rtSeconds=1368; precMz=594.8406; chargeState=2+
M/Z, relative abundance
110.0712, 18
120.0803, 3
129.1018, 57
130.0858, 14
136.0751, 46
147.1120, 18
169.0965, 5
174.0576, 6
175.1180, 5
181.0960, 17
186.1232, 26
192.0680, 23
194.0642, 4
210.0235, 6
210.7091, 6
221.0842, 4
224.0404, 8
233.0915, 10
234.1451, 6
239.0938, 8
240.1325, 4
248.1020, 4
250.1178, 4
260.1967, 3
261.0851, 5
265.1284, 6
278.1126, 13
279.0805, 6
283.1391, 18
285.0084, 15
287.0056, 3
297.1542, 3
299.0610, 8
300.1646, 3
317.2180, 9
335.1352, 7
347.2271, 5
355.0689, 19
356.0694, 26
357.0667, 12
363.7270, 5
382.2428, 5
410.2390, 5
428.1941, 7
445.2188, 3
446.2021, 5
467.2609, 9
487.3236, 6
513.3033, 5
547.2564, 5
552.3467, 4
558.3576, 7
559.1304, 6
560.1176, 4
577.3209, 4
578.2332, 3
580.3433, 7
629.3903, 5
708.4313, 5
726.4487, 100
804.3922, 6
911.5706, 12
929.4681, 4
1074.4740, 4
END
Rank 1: YNGKPAAGLGIK (0.65) / YNGKPAAGIGIK (0.30)
I/L variants: identical fragment masses.
Measured neutral mass: 1187.667 Da
Peak labels for the first candidate: 147.1120 is y(1), 260.1967 is y(2), 317.2180 is y(3), 487.3236 is y(5), 558.3576 is y(6), 629.3903 is y(7), 726.4487 is y(8), 363.7270 is y(8)++, 911.5706 is y(10), 513.3033 is y(11)++, 278.1126 is b(2), 335.1352 is b(3), 929.4681 is b(10), 129.1018 is y(1)-H2O, 130.0858 is y(1)-NH3, 261.0851 is b(2)-NH3, 445.2188 is b(4)-H2O, 446.2021 is b(4)-NH3, 250.1178 is a(2), 240.1325 is internal-PAA, 297.1542 is internal-PAAG, 300.1646 is internal-NGK, 410.2390 is internal-PAAGL, 467.2609 is internal-PAAGLG, 136.0751 is immonium Y

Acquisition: Protease used: trypsin. MS used: Q Exactive HF.